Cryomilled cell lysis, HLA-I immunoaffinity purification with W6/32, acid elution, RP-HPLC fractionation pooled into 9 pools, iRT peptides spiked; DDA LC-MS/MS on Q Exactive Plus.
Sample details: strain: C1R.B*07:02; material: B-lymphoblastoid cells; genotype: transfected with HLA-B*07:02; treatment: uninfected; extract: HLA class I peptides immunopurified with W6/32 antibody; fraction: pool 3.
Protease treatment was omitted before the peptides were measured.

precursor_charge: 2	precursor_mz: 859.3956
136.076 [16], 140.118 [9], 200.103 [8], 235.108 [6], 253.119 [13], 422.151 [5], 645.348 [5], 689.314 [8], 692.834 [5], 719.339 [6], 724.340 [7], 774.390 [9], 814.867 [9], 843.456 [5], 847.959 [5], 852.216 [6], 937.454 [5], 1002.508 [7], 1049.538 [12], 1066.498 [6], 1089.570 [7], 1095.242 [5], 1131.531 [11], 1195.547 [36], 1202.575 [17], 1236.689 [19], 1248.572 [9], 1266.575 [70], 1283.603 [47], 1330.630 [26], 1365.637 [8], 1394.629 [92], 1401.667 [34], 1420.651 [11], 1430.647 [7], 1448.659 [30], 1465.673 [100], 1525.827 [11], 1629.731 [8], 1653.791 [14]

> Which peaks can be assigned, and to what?
b12 1465.673 | b11 1394.629 | b10 1266.575 | b9 1195.547 | b12-CH4SO 1401.667 | b12-NH3 1448.659 | b11-CH4SO 1330.630 | b10-CH4SO 1202.575 | immonium Y 136.076 | y2 253.119 | b6 774.390 | b10-H2O 1248.572 | b13 2+ 814.867 | internal AQ 200.103 | b11-NH3 2+ 689.314 | b12-H2O 2+ 724.340 | b8 1066.498 | y2-H2O 235.108 | b7 937.454 | b5 645.348 | internal EYE 422.151

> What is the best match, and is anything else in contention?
{"NKRM(+15.99)VEYEEAQAYA": "99%"}

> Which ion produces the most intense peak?
m/z 1465.673 corresponds to b12, i.e. the first 12 residues (NKRMVEYEEAQA), charge 1+.

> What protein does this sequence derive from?
Ras-related protein Rab-5B (RAB5B, P61020), residues 139 to 152.

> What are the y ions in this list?
y2.